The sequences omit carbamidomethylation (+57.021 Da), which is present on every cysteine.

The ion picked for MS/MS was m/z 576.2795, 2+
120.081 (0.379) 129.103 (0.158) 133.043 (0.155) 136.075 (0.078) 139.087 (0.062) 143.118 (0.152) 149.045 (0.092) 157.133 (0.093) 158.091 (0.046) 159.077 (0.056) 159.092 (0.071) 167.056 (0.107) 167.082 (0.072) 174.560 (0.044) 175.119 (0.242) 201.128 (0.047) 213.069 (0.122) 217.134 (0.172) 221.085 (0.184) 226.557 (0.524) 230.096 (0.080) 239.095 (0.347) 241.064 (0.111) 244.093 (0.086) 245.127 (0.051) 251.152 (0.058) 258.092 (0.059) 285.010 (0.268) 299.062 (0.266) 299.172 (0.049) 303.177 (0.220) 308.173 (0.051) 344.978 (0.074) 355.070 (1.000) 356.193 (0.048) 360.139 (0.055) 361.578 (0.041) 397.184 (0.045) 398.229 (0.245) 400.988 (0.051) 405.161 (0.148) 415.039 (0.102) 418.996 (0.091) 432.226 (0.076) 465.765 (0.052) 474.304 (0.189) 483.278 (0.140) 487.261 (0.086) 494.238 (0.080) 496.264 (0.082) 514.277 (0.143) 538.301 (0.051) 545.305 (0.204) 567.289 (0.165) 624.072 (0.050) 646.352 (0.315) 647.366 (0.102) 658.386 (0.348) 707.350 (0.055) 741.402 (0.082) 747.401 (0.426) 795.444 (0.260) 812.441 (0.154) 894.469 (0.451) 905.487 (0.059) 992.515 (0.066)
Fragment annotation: {"175.12": "y1 +R", "474.30": "y4 +VSI", "646.35": "y6 +GD", "747.40": "y7 +T", "894.47": "y8 +F", "496.26": "y9^2 +P", "258.09": "b2 +CP", "405.16": "b3 +F", "158.09": "y1-NH3", "487.26": "y9-H2O^2", "133.04": "a1", "230.10": "a2", "120.08": "immonium F"}
Likeliest peptide: CPFTGDVSIR
Certainty: 0.99
PTMs: only the fixed ones
Chemical formula: C49H78N14O16S
Error: +0.3 ppm
Neutral mass: 1150.544 Da
Residues whose order the peaks leave open: G5-D6, V7-I9

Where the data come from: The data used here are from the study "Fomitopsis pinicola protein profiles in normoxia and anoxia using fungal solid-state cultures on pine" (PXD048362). The sample was prepared from Fomitopsis pinicola. Shotgun proteomics compared the brown-rot fungus Fomitopsis pinicola grown in solid-state culture on pine wood under normoxia (air) and anoxia (nitrogen). The aim was to characterise the molecular changes, including wood-degrading enzymes, induced by each atmosphere. Protein digestion was performed with trypsin. The peptides were measured on Orbitrap Exploris 480.